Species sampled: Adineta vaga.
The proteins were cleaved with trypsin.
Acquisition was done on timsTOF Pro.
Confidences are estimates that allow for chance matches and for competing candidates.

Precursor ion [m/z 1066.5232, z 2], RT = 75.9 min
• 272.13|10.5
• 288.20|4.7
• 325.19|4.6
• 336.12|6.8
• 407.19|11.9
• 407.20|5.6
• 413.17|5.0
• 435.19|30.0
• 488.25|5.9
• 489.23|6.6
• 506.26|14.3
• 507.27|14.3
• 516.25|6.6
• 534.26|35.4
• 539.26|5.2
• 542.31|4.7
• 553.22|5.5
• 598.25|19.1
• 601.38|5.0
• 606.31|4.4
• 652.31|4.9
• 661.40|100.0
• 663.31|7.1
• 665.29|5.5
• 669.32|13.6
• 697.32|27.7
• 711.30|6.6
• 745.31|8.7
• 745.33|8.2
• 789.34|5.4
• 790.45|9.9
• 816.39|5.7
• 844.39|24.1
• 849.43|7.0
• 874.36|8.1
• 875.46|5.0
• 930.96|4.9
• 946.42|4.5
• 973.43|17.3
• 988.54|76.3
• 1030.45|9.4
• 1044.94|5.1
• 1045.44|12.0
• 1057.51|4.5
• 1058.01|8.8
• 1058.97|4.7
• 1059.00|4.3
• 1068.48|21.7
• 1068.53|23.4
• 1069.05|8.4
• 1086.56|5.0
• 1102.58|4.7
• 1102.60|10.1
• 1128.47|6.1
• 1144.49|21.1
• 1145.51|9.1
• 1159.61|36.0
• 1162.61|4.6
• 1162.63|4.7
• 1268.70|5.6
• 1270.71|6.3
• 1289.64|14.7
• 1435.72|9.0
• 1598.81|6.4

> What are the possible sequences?
1) VGDYVYFEGNPTEPYLIR | 0.99

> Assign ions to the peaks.
y2 = 288.20; y5 = 661.40; y6 = 790.45; y8 = 988.54; y9 = 1102.58; y10 = 1159.61; y12 = 1435.72; y13 = 1598.81; y14++ = 849.43; y15++ = 930.96; b3 = 272.13; b4 = 435.19; b5 = 534.26; b6 = 697.32; b7 = 844.39; b8 = 973.43; b9 = 1030.45; b10 = 1144.49; b5-H2O = 516.25; a4 = 407.19; a5 = 506.26; a6 = 669.32; p-H2O++ = 1057.51; p-NH3++ = 1058.01; internal GDY = 336.12

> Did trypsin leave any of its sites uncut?
No missed cleavages.